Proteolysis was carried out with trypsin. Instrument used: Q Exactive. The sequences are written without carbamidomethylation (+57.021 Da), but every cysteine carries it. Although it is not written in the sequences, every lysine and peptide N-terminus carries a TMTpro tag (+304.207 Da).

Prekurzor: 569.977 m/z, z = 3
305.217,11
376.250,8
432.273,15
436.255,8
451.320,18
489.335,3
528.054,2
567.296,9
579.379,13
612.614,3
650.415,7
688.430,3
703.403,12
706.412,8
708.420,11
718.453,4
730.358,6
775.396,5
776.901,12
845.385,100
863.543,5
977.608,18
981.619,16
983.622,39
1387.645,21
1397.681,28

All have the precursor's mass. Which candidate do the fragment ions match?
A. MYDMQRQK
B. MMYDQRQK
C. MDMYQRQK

Answer: B
For the b and y ions, the match counts are 6 for A, 8 for B and 6 for C.

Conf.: 0.99
What each peak is: 305.217 -> intact tag, 432.273 -> y4^2, 436.255 -> b1, 451.320 -> y1, 567.296 -> b2, 579.379 -> y2, 718.453 -> y3-NH3, 730.358 -> b3, 845.385 -> b4, 863.543 -> y4